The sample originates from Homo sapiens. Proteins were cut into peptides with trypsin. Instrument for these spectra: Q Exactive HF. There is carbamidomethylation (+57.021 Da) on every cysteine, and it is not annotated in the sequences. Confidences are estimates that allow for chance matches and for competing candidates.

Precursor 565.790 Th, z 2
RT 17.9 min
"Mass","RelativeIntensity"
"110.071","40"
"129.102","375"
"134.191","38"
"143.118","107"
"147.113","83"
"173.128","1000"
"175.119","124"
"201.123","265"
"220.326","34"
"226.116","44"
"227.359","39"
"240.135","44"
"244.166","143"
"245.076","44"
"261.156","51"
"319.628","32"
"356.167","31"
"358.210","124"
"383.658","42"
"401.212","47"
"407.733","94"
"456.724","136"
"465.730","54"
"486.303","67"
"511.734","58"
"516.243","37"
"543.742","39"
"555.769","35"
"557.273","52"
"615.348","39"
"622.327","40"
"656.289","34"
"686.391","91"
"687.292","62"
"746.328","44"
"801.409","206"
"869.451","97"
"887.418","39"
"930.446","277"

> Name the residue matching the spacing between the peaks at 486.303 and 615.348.
gap=129.045; residue=glutamate (E); residue mass=129.043

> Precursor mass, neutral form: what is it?
The value is 1129.565 Da, the product of (m/z − 1.00728) and 2.

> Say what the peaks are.
y1 147.113, y2 244.166, y3 358.210, y4 486.303, y5 615.348, y6 686.391, y7 801.409, y7^2 401.212, y8 930.446, y8^2 465.730, b2 201.123, b8 887.418, y1-H2O 129.102, y8-H2O^2 456.724, a2 173.128, precursor-NH3^2 557.273, int. ED 245.076

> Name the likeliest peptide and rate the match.
SLEDAEKNPK (confidence 99%)

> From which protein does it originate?
Intraflagellar transport protein 46 homolog (IFT46, Q9NQC8), residues 168 to 177.